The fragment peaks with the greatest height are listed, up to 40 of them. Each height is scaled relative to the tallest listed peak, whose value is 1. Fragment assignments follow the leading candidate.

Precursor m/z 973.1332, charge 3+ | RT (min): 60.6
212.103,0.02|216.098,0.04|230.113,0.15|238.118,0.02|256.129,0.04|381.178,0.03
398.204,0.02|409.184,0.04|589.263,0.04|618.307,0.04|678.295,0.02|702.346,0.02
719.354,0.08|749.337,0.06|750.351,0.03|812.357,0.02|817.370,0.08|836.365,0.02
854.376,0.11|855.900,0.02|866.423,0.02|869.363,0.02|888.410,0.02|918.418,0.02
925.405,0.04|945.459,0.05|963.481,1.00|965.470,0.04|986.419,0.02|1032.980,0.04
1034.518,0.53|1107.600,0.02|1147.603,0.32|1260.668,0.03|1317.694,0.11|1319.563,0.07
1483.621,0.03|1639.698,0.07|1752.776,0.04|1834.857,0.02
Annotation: y5 618.307, y6 719.354, y7 866.423, y8 963.481, y9 1034.518, y10 1147.603, y11 1260.668, y12 1317.694, b11 986.419, b15++ 678.295, y8-H2O 945.459, b19-H2O 1639.698, b20-H2O 1752.776, internal PN 212.103, internal NT 216.098, internal TGP-H2O 238.118, internal TGP 256.129, internal PFTNE 589.263, internal PFTNEL 702.346
Proposed peptide: SSPSSGASHSTGPNTSSAGLLAPFTNELDK (confidence 90%)
PTMs: none | Chemical formula: C122H193N35O48 | Theoretical neutral mass: 2916.3737 Da | Bonds covered: 10 of 29 | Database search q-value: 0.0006 | Protein: CDP-diacylglycerol--glycerol-3-phosphate 3-phosphatidyltransferase (SMACR_03212, A0A8S9A731) | Location: 33-62 | Taxon: Sordaria macrospora | Precursor neutral mass: 2916.378 Da | Specificity: one end was not made by the enzyme

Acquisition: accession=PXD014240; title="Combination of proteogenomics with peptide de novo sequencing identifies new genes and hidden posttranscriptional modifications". The biological material was derived from Sordaria macrospora. Sample details: strain: R19027 (wild type); genotype: wild type; genome: PRJNA391581; material: mycelium; time: 7 days; medium: BMM liquid medium; method: trypsin digestion, pH 8. Proteins were proteolysed with trypsin.